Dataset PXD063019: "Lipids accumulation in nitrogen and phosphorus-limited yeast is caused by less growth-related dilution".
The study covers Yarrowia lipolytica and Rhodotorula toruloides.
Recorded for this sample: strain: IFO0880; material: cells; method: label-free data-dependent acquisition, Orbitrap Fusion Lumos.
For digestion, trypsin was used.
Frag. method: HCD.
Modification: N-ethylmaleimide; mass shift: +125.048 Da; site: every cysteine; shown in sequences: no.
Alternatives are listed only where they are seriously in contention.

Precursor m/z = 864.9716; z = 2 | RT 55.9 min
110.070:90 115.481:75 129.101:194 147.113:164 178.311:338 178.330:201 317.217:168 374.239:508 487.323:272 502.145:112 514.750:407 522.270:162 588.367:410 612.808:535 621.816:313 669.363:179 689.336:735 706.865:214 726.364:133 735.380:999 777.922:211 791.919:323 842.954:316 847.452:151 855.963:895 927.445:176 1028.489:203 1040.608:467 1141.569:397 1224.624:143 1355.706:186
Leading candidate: GRVNFDTHTITLGGLK
How sure: near certain, 99%
Modified residues: none
Chemical formula: C76H125N23O23
Precursor mass error: -1.9 ppm
Observed mass: 1727.929 Da
Order not shown by the fragments: G1-D6, T7-H8
Peak labels: 735.380 b14++ | 855.963 p-H2O++ | 689.336 b6 | 612.808 b11-H2O++ | 374.239 y4 | 1040.608 y10 | 588.367 y6 | 514.750 b9++ | 1141.569 b10 | 791.919 b15++ | 621.816 b11++ | 487.323 y5 | 706.865 b13++ | 1028.489 b9 | 129.101 y1-H2O | 1355.706 b12 | 927.445 b8 | 317.217 y3 | 147.113 y1 | 110.070 immonium H